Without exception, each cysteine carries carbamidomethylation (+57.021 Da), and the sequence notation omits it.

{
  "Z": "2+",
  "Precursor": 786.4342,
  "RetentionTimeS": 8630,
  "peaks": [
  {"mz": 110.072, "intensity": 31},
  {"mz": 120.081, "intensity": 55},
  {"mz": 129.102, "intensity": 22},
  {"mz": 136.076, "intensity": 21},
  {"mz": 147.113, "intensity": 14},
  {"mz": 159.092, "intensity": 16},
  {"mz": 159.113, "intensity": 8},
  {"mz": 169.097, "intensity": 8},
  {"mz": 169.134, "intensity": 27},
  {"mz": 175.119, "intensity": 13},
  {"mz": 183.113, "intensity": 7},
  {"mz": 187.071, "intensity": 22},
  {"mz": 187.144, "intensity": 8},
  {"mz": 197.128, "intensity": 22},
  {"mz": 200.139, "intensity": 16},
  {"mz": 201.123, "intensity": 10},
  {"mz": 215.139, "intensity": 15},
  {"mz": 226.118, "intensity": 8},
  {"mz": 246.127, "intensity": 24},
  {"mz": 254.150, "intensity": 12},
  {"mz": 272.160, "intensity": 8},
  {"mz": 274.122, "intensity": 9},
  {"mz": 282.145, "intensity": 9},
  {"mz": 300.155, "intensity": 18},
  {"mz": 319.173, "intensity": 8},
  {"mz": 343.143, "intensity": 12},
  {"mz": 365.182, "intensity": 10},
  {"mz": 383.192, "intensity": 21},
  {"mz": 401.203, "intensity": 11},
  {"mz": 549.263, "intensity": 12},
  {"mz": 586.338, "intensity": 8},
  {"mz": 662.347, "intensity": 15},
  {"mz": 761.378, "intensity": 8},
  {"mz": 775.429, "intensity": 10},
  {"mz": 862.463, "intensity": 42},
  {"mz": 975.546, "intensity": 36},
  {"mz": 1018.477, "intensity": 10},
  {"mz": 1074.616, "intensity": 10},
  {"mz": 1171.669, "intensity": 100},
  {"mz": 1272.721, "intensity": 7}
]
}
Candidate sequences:
- EGLTPVLSLLTEGSR, 0.99
Modifications: none
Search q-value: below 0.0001
Species: Sparus aurata
Annotated peaks: 1171.669 is y11 | 862.463 is y8 | 975.546 is y9 | 169.134 is PV-28 internal | 187.071 is b2 | 197.128 is PV internal | 383.192 is b4-18 | 300.155 is b3 | 215.139 is LT internal | 662.347 is y6 | 175.119 is y1 | 549.263 is y5 | 401.203 is b4 | 1074.616 is y10 | 201.123 is LS internal | 775.429 is y7 | 282.145 is b3-18 | 586.338 is y11^2 | 187.144 is LT-28 internal | 272.160 is a3 | 319.173 is y3 | 183.113 is LS-18 internal | 1272.721 is y12

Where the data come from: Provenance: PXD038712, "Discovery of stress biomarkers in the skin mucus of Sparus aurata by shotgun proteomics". Sample organism: Sparus aurata. Sample details: material: skin mucus; treatment: hypoxia. The protein sample was treated with trypsin for digestion. Data were collected on Q Exactive.